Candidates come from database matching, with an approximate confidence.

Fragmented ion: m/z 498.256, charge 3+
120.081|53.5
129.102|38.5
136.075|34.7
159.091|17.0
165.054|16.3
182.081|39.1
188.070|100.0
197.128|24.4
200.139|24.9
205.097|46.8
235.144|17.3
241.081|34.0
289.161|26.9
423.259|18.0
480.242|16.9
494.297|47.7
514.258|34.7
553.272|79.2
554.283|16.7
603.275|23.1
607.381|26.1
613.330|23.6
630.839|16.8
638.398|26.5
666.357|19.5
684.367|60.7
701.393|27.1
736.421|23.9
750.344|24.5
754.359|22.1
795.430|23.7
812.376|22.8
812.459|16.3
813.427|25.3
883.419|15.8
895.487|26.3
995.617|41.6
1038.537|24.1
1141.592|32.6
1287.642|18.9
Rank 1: REIDVAKNQSFW, 99%
Monoisotopic mass: 1491.7470 Da | Share of listed intensity explained: 27% | Protein's organism: Homo sapiens | Residues the ladder does not order: R1-D4, N8-S10
Annotation: 205.097 [y1], 514.258 [b4], 613.330 [b5], 684.367 [b6], 812.459 [b7], 1141.592 [b10], 666.357 [b6-H2O], 795.430 [b7-NH3], 120.081 [immonium F], 159.091 [immonium W]

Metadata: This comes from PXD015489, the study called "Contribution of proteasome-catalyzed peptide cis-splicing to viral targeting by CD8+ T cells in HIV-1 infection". The sample under study is from Homo sapiens. Experimental condition: strain: C8166; material: T cell line cells; treatment: HIV-1 IIIB infection; extract: HLA class I-bound peptides (W6/32 immunoprecipitation). Which protease was used? None; the peptides were measured undigested. The mass spectrometer was Orbitrap Fusion Lumos.